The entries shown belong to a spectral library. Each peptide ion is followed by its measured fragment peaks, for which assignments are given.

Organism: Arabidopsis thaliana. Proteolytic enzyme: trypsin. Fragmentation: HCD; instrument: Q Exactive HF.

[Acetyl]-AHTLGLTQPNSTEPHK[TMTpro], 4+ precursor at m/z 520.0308
101.071	31	immonium Q
102.056	13	immonium E
110.072	88	immonium H
112.087	6	?
119.082	8	?
120.081	6	?
136.076	34	?
158.093	8	?
165.055	9	?
166.062	5	?
167.056	5	?
167.082	7	?
175.119	29	?
182.082	11	?
184.108	6	?
197.104	10	?
207.124	6	?
212.103	24	?
223.119	5	a2
230.114	6	?
230.170	20	?
232.177	5	?
235.119	14	?
239.114	5	?
251.114	33	b2
271.175	5	?
294.693	27	y2(2+)
299.061	10	?
299.135	10	internal PNS
300.062	10	?
305.214	27	intact tag
308.135	8	?
323.135	8	?
324.167	7	a3
334.151	23	b3-18
343.220	32	y3(2+)
347.199	9	?
352.162	43	b3
360.199	21	?
361.162	13	?
379.173	88	?
382.172	7	?
388.288	19	?
389.157	20	?
394.900	5	?
395.235	11	?
398.735	8	y4-18(2+)
407.167	100	?
409.220	7	internal HTLG
418.299	8	?
419.239	5	?
420.240	6	?
421.243	7	?
434.257	16	?
444.289	7	?
447.235	17	b4-18
451.320	89	y1
465.246	13	b4
487.802	17	?
491.279	6	?
492.255	16	?
501.781	8	y6(2+)
504.257	13	b5-18
518.326	6	?
522.268	77	b5
528.312	5	?
529.225	5	internal PNSTE
530.316	5	?
548.373	7	?
548.803	5	?
558.802	5	y7(2+)
562.314	14	?
588.379	22	y2
592.347	11	?
592.838	13	?
606.348	6	?
607.329	7	y8(2+)
614.383	5	?
635.350	12	b6
642.369	7	?
642.870	8	?
675.403	5	?
680.394	8	?
685.432	52	y3
699.893	6	?
700.393	9	?
700.896	11	?
701.399	14	?
701.900	15	?
709.350	5	?
718.388	10	b7-18
732.389	4	?
879.451	6	?
880.450	7	?
881.470	6	?
882.455	9	?
883.459	14	?
884.479	15	?
930.481	5	?
1096.627	11	?
Estimated confidence: very high, 99%

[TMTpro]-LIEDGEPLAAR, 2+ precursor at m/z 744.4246
101.071	7	?
102.055	15	immonium E
110.072	24	?
112.087	14	immonium R-17
115.087	9	?
116.070	8	?
120.081	26	?
136.076	35	?
158.093	19	y1-17
173.092	7	?
175.119	84	y1
183.113	10	?
183.150	14	?
186.123	7	?
187.071	7	?
201.123	9	?
211.144	9	?
214.118	7	?
229.118	7	?
229.130	6	y2-17
230.171	41	?
232.177	9	?
246.156	54	y2
258.090	8	?
272.172	9	?
282.181	14	internal PLA
298.140	11	?
300.166	8	y3-17
304.229	6	?
305.214	42	intact tag
330.110	6	?
361.182	8	?
365.182	52	?
369.178	9	?
376.252	12	?
383.190	13	?
387.133	9	?
388.288	10	?
390.304	33	a1
400.231	20	?
418.298	74	b1
434.257	22	?
436.219	38	?
451.320	71	?
454.230	10	?
475.267	6	?
495.263	9	?
510.304	15	y5-17
517.367	28	?
521.287	12	?
527.331	71	y5
531.379	8	b2
539.291	7	?
547.338	7	?
550.387	9	?
560.410	15	?
562.349	8	?
579.379	24	?
580.363	6	?
586.385	6	?
590.345	6	?
602.346	14	?
620.358	21	?
646.408	6	?
649.348	21	?
660.424	8	b3
678.447	11	?
689.356	6	?
690.360	11	?
711.863	14	?
713.394	100	y7
775.449	12	b4
803.369	38	?
818.401	13	?
819.403	14	?
828.418	16	y8
832.474	9	b5
836.451	11	?
867.415	9	?
890.475	7	?
922.516	16	?
933.527	7	a6
957.471	7	y9
961.514	29	b6
1070.547	14	y10
1071.574	9	?
1186.504	9	?
1258.691	7	?
1263.607	7	?
1266.623	7	?
1267.606	15	?
1269.641	6	?
1313.717	8	b10
1314.699	10	?
1315.698	14	?
1327.726	9	?
1328.707	19	?
1330.710	35	?
1331.716	52	?
1332.720	83	?
Estimated confidence: very high, 99%

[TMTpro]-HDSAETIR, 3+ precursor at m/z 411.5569
101.071	2	?
110.072	38	immonium H
112.087	18	immonium R-17
113.071	3	?
115.087	7	?
116.071	12	?
141.066	2	?
144.077	3	?
157.109	4	y1-18
158.093	29	y1-17
171.113	3	?
173.093	4	?
175.086	3	?
175.119	100	y1
187.144	4	?
200.082	2	?
207.643	49	?
213.087	2	?
218.126	2	?
220.528	3	?
221.641	30	b1(2+)
230.128	2	?
230.171	10	?
241.131	3	?
243.163	2	?
248.194	2	?
259.140	11	?
271.177	3	y2-17
274.121	4	?
276.168	2	?
277.138	4	?
279.154	11	b2(2+)
284.680	7	?
285.652	2	?
288.204	2	y2
292.209	3	?
293.207	2	?
299.666	2	?
304.231	2	?
305.214	20	intact tag
312.167	3	?
313.664	6	b3-18(2+)
320.204	3	?
321.201	2	?
322.188	4	?
322.242	2	?
322.670	6	b3(2+)
330.177	5	?
332.139	7	?
347.203	2	?
348.257	4	?
376.252	23	?
376.288	2	?
388.289	2	?
389.250	10	y3
403.194	4	?
404.282	5	?
414.279	4	a1
419.258	6	?
429.247	2	?
431.207	3	?
442.274	6	b1
446.274	4	?
447.326	3	?
451.321	6	?
459.246	3	?
475.320	26	?
500.283	3	y4-18
518.294	6	y4
542.283	2	?
546.358	17	?
557.302	2	b2
562.354	3	?
589.331	8	y5
590.344	2	?
592.356	5	?
594.327	3	?
599.304	4	?
644.361	4	?
646.320	2	?
646.377	2	?
647.355	4	?
647.412	3	?
648.373	6	?
649.379	10	?
651.346	5	?
661.384	16	?
662.383	25	?
663.354	8	?
663.400	15	?
664.400	24	?
665.401	40	?
666.405	60	?
668.371	21	?
669.362	23	?
676.362	10	y6
691.389	3	?
692.386	3	?
694.397	5	?
791.391	5	y7
Estimated confidence: very high, 99%

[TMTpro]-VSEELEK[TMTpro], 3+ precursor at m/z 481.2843
102.055	22	immonium E
110.072	2	?
112.087	2	?
115.087	3	?
116.071	3	?
120.081	2	?
125.071	3	?
136.076	6	?
155.081	7	?
158.092	3	?
159.092	2	?
167.081	7	?
175.119	29	?
183.149	5	?
184.108	5	?
194.648	2	?
195.077	2	?
197.128	4	?
211.144	4	?
212.103	25	?
215.139	5	?
216.098	2	?
219.620	2	?
230.170	11	?
241.155	2	?
243.135	2	?
257.653	6	?
264.062	3	?
267.145	2	?
268.130	2	?
269.126	3	?
271.093	3	?
281.679	3	y2-18(2+)
287.134	3	?
288.203	4	?
295.140	2	?
296.124	2	?
299.171	3	?
301.776	2	?
304.161	8	?
305.214	13	intact tag
313.150	7	?
321.209	4	?
324.098	2	?
340.185	4	?
355.677	7	?
370.103	2	?
376.287	7	a1
388.113	7	?
388.287	3	?
401.214	10	?
404.203	3	?
404.282	28	b1
406.262	6	?
413.724	3	?
417.244	7	?
418.298	2	?
427.230	2	?
433.252	5	?
434.257	63	?
451.319	40	y1
473.305	4	b2-18
477.299	17	?
491.315	7	b2
497.272	10	?
503.351	9	?
504.291	9	?
505.294	100	?
514.298	44	?
522.356	4	?
533.325	2	?
562.351	5	y2-18
571.320	7	?
580.362	17	y2
590.384	11	?
592.363	4	a3
597.337	2	?
602.347	3	b3-18
613.295	4	?
615.345	16	?
617.377	2	?
618.377	31	?
620.357	18	b3
676.386	2	?
685.366	2	?
693.445	3	y3
694.356	2	?
710.346	7	?
711.379	8	?
712.363	8	?
721.405	7	a4
729.388	23	?
748.401	2	?
749.399	25	b4
782.424	3	?
791.413	2	?
808.430	5	?
809.414	6	?
826.440	31	?
864.431	2	?
Estimated confidence: very high, 98%

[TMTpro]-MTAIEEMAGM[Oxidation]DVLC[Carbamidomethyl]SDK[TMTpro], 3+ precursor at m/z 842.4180
101.071	3	?
102.055	8	immonium E
104.053	8	immonium M
110.072	4	?
115.087	3	?
120.081	65	?
136.076	8	?
155.081	4	?
159.092	100	?
175.119	9	?
183.149	4	?
187.087	3	?
187.108	3	?
199.071	3	?
205.064	4	?
211.144	3	?
212.103	6	?
213.087	3	?
215.139	3	?
216.098	3	?
217.082	4	?
226.118	4	?
227.066	3	?
230.170	14	?
232.177	3	?
233.165	8	?
235.108	5	?
243.134	7	?
245.076	5	?
259.092	7	?
261.159	4	?
263.070	4	?
263.102	4	?
274.119	5	?
302.114	4	?
305.214	14	intact tag
320.091	9	internal GM[Oxidation]D
325.184	7	?
330.174	3	?
339.181	13	?
358.161	7	?
361.215	3	?
362.235	4	?
371.694	7	?
380.698	7	?
388.287	7	?
391.125	7	internal AGM[Oxidation]D
404.282	9	?
406.262	5	?
425.737	5	?
429.207	7	?
429.699	5	?
436.255	5	b1
438.212	10	?
438.707	6	?
447.218	7	?
451.319	45	y1
476.278	7	?
490.258	7	?
505.330	8	?
508.342	4	?
517.367	3	?
537.303	5	b2
550.388	6	?
552.281	3	?
552.365	4	?
564.403	5	?
566.346	8	y2
590.321	16	?
608.339	16	b3
653.378	13	y3
659.343	3	?
677.352	12	?
693.437	3	?
721.423	19	b4
723.326	3	?
730.443	6	?
756.493	3	?
760.391	3	?
761.418	3	?
778.400	10	?
813.408	16	y4
814.400	3	?
850.466	14	b5
875.419	3	?
876.399	4	?
881.528	2	?
893.427	75	?
926.493	12	y5
979.506	24	b6
1006.498	7	?
1012.499	6	?
1023.467	3	?
1040.495	38	?
1110.547	8	b7
1153.579	7	?
1181.587	6	b8
1282.621	3	?
1380.626	3	?
1397.647	18	?
Estimated confidence: very high, 99%